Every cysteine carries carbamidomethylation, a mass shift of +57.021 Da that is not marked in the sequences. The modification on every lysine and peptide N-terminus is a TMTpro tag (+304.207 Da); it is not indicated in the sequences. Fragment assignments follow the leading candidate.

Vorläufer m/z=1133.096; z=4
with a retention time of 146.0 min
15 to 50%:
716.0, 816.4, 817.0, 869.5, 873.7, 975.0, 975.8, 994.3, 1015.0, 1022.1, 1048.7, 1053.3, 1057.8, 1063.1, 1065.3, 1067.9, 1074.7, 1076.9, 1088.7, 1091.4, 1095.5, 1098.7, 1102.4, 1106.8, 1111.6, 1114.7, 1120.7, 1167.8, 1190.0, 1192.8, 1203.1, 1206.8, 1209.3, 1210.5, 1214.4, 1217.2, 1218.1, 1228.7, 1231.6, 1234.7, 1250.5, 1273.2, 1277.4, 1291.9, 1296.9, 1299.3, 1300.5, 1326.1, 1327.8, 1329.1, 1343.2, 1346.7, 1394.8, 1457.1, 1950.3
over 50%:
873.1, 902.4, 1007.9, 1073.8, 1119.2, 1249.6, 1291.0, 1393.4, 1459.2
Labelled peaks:
y8	869.5
y18(2+)	975.8
y22(2+)	1249.6
y23(2+)	1299.3
y25(2+)	1393.4
y29(3+)	1057.8
b7(2+)	716.0
b9(2+)	816.4
b10(2+)	873.1
b16(2+)	1217.2
b17(2+)	1291.0
Peptide matches:
  KEMAQYASNITSVLCQFPSQQIAN(+0.98)ILDSHAATLNR (confidence 55%)
  KEMAQYASNITSVLCQFPSQQIANILDSHAATLNR picked at isotope +1 (confidence 10%)
  KEMAQYASNITSVLCQFPSQQIANILDSHAATLN(+0.98)R (confidence 5%)
  KEMAQYASNITSVLCQFPSQ(+0.98)QIANILDSHAATLNR (confidence 5%)
Observed mass: 4528.355 Da

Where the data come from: Sample: Homo sapiens. Experimental condition: strain: HEK293A; material: cells; extract: streptavidin pulldown of biotinylated proteins; multiplexed conditions: Galphaq(Q209L)-TurboID, Galphaq(wild type)-TurboID, TurboID-CaaX control. Protease: trypsin. The instrument was Orbitrap Fusion, and the fragmentation method was CID. MS2 resolution: low (0.5 m/z tolerance).